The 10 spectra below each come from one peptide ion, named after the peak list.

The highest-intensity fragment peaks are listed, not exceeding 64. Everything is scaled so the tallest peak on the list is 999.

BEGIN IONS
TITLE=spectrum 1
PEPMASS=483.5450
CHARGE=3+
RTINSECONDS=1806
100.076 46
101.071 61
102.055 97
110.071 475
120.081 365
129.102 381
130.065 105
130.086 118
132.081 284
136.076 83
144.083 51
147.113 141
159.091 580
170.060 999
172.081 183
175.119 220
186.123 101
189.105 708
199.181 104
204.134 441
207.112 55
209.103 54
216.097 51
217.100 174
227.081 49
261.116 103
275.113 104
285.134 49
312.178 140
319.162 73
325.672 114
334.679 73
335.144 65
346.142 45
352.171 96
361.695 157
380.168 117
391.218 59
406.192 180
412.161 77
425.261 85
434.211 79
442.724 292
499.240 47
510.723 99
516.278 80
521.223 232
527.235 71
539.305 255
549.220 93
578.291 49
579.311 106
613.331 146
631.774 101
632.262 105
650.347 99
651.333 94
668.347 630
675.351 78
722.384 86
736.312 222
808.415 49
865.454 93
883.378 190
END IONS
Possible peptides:
1. WGNAHFSQDSDGK | 99%
PTMs: none
Chemical formula: C62H85N19O22
Precursor error: +1.0 ppm
Cleavages seen: 9 of 12
Peak annotations:
159.091	imm. W
110.071	imm. H
204.134	y2
129.102	y1-H2O
120.081	imm. F
521.223	y5
736.312	y7
883.378	y8
406.192	y4
147.113	y1
130.086	y1-NH3
380.168	internal GNAH
275.113	b5-NH3 2+
261.116	y5 2+
186.123	y2-H2O
631.774	y12 2+
510.723	y9 2+
549.220	b5-NH3
412.161	b4-NH3
319.162	y3
101.071	imm. Q

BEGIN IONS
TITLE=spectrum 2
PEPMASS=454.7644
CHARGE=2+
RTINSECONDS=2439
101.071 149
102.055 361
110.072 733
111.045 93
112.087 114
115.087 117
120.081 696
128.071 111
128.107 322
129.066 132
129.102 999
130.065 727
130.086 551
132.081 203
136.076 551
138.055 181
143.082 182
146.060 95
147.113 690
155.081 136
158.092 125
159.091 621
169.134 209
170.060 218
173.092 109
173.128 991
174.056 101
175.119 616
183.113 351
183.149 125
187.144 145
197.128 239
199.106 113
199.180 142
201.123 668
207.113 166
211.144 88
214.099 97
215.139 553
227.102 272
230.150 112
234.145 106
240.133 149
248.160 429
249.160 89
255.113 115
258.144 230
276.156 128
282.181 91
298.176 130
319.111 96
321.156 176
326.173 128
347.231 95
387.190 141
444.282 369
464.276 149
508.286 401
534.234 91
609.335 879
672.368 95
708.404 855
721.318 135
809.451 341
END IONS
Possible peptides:
1. VTVTGIYR | 99%
PTMs: none
Chemical formula: C41H69N11O12
Precursor error: +1.7 ppm
Cleavages seen: 5 of 7
Peak annotations:
173.128	a2
609.335	y5
708.404	y6
201.123	b2
175.119	y1
136.076	imm. Y
508.286	y4
183.113	b2-H2O
809.451	y7
258.144	internal VTG
321.156	y2-NH3
240.133	internal VTG-H2O
158.092	y1-NH3
112.087	imm. R-NH3
282.181	b3-H2O

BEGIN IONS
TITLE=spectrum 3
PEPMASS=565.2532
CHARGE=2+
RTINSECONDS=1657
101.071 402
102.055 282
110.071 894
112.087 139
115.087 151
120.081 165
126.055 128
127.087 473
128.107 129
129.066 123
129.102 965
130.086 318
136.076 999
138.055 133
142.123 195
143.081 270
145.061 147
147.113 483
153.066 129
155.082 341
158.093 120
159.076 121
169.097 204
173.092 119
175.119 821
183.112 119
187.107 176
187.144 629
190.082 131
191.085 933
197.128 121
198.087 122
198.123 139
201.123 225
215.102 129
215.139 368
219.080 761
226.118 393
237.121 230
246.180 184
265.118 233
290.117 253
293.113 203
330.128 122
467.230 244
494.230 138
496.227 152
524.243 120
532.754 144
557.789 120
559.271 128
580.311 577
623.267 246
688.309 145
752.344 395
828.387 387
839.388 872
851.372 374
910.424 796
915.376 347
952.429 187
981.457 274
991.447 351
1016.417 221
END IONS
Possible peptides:
1. M[Oxidation]AASGDIYER at M+1 | 85%
PTMs: oxidation on M1
Chemical formula: C46H73N13O18S
Cleavages seen: 6 of 9
Peak annotations:
136.076	imm. Y
191.085	a2
839.388	y7
175.119	y1
910.424	y8
219.080	b2
580.311	y4
226.118	b3-CH4SO
155.082	b2-CH4SO
102.055	imm. E
981.457	y9
290.117	b3
467.230	y3
532.754	parent-CH4SO 2+
112.087	imm. R-NH3
158.093	y1-NH3
Likely also present: ITYEEAM[Oxidation]EK, charge 2, m/z 565.26; its peaks: y1 147.113, b2 215.139, y4 494.230, y5 623.267, y7 915.376, y8 1016.417

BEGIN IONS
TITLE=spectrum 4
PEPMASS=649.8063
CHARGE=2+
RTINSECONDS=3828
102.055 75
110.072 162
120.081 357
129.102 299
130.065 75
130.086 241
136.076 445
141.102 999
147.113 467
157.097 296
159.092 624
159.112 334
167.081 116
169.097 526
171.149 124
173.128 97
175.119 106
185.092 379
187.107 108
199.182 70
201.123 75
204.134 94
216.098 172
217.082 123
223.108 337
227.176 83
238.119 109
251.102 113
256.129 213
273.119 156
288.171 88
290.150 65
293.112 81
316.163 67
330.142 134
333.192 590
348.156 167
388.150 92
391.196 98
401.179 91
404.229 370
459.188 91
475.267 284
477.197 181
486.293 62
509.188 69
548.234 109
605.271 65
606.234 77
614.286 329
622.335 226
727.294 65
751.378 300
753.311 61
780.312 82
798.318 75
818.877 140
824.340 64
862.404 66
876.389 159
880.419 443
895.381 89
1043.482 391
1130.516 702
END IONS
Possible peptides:
1. APSYEEFAAWK | 99%
PTMs: none
Chemical formula: C62H83N13O18
Precursor error: +0.1 ppm
Cleavages seen: 10 of 10
Peak annotations:
141.102	a2
1130.516	y9
159.092	imm. W
333.192	y2
169.097	b2
147.113	y1
136.076	imm. Y
880.419	y7
1043.482	y8
185.092	internal PS
404.229	y3
120.081	imm. F
223.108	internal SY-CO
614.286	y10 2+
751.378	y6
129.102	y1-H2O
157.097	internal PS-CO
475.267	y4
130.086	y1-NH3
622.335	y5
256.129	b3
477.197	internal PSYE
348.156	internal PSY
330.142	internal PSY-H2O
167.081	internal PS-H2O
251.102	internal SY
238.119	b3-H2O
548.234	b5
401.179	b4-H2O
895.381	b8
293.112	internal YE
102.055	imm. E
509.188	internal SYEE
316.163	y2-NH3
862.404	y7-H2O
290.150	internal FAA
824.340	b7
753.311	internal PSYEEF

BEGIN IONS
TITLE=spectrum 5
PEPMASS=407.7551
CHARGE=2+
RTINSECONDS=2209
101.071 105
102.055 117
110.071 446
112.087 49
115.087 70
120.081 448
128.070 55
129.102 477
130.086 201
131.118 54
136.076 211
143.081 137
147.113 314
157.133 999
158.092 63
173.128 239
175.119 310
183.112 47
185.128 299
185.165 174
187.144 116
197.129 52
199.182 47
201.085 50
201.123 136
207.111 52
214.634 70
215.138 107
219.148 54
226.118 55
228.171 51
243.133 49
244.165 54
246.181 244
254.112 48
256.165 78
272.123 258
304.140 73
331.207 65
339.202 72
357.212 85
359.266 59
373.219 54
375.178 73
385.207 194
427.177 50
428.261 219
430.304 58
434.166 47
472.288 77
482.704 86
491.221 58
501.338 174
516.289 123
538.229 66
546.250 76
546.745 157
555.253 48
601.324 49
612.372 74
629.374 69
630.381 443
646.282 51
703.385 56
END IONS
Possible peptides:
1. ALEAAIVK | 99%
PTMs: none
Chemical formula: C37H67N9O11
Precursor error: -0.4 ppm
Cleavages seen: 6 of 7
Peak annotations:
157.133	a2
129.102	y1-H2O
630.381	y6
147.113	y1
185.128	b2
272.123	internal EAA
246.181	y2
130.086	y1-NH3
385.207	b4
501.338	y5
102.055	imm. E
357.212	a4
256.165	internal AAI
612.372	y6-H2O
359.266	y3
430.304	y4
228.171	y2-H2O
254.112	internal EAA-H2O

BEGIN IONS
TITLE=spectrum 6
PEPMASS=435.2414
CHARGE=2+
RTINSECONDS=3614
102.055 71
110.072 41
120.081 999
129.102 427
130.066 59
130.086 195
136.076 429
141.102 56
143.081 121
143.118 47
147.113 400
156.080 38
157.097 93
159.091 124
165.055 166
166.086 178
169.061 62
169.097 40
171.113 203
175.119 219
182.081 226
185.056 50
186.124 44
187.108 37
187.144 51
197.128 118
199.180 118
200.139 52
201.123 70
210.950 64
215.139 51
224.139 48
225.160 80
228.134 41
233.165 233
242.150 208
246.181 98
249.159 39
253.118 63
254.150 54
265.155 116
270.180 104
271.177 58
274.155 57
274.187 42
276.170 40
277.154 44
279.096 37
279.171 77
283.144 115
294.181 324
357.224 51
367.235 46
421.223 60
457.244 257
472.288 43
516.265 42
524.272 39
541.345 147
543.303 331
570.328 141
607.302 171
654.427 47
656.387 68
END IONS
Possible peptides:
1. EGLLYFK | 98%
PTMs: none
Chemical formula: C43H64N8O11
Precursor error: -1.4 ppm
Cleavages seen: 4 of 6
Peak annotations:
120.081	imm. F
136.076	imm. Y
129.102	y1-H2O
147.113	y1
294.181	y2
457.244	y3
130.086	y1-NH3
570.328	y4
102.055	a1
169.061	b2-H2O
277.154	y2-NH3
276.170	y2-H2O

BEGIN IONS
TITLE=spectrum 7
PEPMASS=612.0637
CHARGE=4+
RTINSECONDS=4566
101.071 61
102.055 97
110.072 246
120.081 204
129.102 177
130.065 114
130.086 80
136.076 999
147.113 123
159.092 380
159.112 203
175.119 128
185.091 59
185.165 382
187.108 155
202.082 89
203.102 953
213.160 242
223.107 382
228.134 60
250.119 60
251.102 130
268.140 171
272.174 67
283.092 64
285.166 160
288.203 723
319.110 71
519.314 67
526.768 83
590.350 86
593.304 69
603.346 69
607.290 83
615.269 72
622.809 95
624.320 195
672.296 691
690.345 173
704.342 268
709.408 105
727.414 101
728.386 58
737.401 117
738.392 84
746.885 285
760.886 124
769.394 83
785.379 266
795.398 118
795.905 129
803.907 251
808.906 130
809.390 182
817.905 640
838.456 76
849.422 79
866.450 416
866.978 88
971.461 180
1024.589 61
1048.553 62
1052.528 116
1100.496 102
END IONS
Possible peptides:
1. VSYSNYNDLLDHALIHATASLK | 90%
PTMs: none
Chemical formula: C109H169N29O35
Precursor error: -3.2 ppm
Cleavages seen: 5 of 21
Peak annotations:
136.076	imm. Y
110.072	imm. H
159.112	a2
129.102	y1-H2O
187.108	b2
147.113	y1
727.414	y7
590.350	y6
130.086	y1-NH3
519.314	y5

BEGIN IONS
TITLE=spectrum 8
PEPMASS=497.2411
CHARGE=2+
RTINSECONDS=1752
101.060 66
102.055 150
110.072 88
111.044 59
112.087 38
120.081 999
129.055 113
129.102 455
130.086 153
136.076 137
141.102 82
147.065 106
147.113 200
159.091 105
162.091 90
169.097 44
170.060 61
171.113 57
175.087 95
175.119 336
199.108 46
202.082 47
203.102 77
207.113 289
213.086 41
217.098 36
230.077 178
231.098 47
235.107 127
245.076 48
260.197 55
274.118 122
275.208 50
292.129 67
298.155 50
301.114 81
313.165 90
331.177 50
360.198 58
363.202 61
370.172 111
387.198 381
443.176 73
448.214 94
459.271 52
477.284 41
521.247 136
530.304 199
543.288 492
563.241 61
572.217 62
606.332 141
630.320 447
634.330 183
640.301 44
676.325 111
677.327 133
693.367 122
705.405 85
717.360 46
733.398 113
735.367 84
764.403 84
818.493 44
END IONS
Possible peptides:
1. NDAYGIGQR | 90%
PTMs: none
Chemical formula: C41H64N14O15
Precursor error: +0.1 ppm
Cleavages seen: 5 of 8
Peak annotations:
175.119	y1
530.304	y5
230.077	b2
136.076	imm. Y
693.367	y6
764.403	y7
301.114	b3
360.198	y3
202.082	a2
112.087	imm. R-NH3

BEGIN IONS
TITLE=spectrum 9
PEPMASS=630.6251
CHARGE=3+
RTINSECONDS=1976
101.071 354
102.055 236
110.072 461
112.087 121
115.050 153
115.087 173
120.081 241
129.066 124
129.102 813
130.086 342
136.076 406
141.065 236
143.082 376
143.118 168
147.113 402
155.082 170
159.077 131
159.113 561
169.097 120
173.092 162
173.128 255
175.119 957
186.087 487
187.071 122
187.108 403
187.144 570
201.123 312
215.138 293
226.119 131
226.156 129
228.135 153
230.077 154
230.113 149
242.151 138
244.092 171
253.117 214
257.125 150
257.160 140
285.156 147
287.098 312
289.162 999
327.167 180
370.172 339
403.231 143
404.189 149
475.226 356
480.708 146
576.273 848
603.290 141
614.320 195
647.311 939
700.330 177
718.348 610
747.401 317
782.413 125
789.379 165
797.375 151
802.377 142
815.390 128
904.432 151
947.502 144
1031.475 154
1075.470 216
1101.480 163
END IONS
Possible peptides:
1. SVTGAQDGVGGGDAAATADNR | 99%
PTMs: none
Chemical formula: C73H120N26O33
Precursor error: +1.2 ppm
Cleavages seen: 10 of 20
Peak annotations:
289.162	y2
175.119	y1
647.311	y6
576.273	y5
718.348	y7
159.113	a2
187.108	b2
475.226	y4
101.071	imm. Q
287.098	internal GGGD
1075.470	y12
327.167	b4-H2O
700.330	y7-H2O
244.092	internal GDA
789.379	y8
1101.480	b13
230.077	internal GGD
797.375	b9-H2O
257.125	internal GAQ
230.113	internal TGA
404.189	y3
815.390	b9
112.087	imm. R-NH3
169.097	b2-H2O

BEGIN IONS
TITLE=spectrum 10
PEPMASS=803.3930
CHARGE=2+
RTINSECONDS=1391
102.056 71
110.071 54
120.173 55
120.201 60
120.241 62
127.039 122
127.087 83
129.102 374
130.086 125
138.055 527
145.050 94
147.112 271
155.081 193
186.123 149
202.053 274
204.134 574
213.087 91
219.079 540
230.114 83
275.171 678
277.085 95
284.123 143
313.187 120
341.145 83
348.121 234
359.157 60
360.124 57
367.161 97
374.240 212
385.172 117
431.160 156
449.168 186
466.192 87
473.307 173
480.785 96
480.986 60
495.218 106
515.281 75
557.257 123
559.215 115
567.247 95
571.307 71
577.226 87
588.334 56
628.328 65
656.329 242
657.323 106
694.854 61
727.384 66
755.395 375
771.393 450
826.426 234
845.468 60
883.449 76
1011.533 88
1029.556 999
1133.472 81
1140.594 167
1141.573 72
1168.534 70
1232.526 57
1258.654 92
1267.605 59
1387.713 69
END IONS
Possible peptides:
1. AM[Oxidation]ETQPSKEDVVAGK | 99%
PTMs: oxidation on M2
Chemical formula: C66H112N18O26S
Precursor error: -0.1 ppm
Cleavages seen: 11 of 14
Peak annotations:
1029.556	y10
275.171	y3
204.134	y2
219.079	b2
771.393	parent-CH4SO 2+
129.102	y1-H2O
147.112	y1
348.121	b3
374.240	y4
155.081	b2-CH4SO
449.168	b4
473.307	y5
1140.594	y11-NH3
431.160	b4-H2O
186.123	y2-H2O
284.123	b3-CH4SO
130.086	y1-NH3
557.257	internal PSKED
313.187	internal PSK
385.172	b4-CH4SO
559.215	b5-H2O
277.085	internal M[Oxidation]E
567.247	b10 2+
1258.654	y12
577.226	b5
230.114	internal TQ
341.145	internal ETQ-H2O
1133.472	b10
515.281	y10 2+
571.307	y6-NH3
102.056	imm. E
1387.713	y13
845.468	y8
359.157	internal ETQ
588.334	y6

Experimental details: organism=Drosophila melanogaster. The sample was digested using trypsin. The peptide ions were fragmented by HCD; the mass spectrometer was Q Exactive.